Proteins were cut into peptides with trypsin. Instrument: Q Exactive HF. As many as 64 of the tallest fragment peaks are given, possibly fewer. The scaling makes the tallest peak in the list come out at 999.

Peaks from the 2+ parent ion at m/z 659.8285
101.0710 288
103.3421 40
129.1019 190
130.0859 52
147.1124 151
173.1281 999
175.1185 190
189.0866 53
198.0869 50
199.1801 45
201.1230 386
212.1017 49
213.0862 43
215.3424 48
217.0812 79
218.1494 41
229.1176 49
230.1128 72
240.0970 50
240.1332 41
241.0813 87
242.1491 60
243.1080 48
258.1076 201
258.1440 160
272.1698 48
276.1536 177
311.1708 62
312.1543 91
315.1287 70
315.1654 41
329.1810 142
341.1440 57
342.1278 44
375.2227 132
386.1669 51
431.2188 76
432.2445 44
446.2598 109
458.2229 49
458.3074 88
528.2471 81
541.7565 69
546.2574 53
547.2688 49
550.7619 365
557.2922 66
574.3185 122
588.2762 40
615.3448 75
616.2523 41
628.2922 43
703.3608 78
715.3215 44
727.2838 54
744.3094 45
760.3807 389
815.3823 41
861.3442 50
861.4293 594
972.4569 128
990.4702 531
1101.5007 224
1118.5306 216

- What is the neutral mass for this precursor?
  Taking the proton mass 1.00728 off the m/z and then multiplying by 2 gives 1317.642 Da.

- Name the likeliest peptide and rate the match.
  SLQETGEQAVEK [near certain]

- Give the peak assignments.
  imm(Q) 101.0710, y(1)-H2O 129.1019, y(1)-NH3 130.0859, y(1) 147.1124, a(2) 173.1281, b(2) 201.1230, internal VE 229.1176, internal QE-CO 230.1128, internal QE-H2O 240.0970, internal LQ 242.1491, internal QE 258.1076, y(2)-H2O 258.1440, y(2) 276.1536, b(3)-H2O 311.1708, b(3)-NH3 312.1543, internal GEQ 315.1287, b(3) 329.1810, y(3) 375.2227, internal GEQA 386.1669, y(8)^2 431.2188, y(4) 446.2598, b(4) 458.2229, y(10)-H2O^2 550.7619, y(5)-NH3 557.2922, y(5) 574.3185, y(6) 703.3608, y(7) 760.3807, y(8) 861.4293, y(9)-H2O 972.4569, y(9) 990.4702, y(10)-NH3 1101.5007, y(10) 1118.5306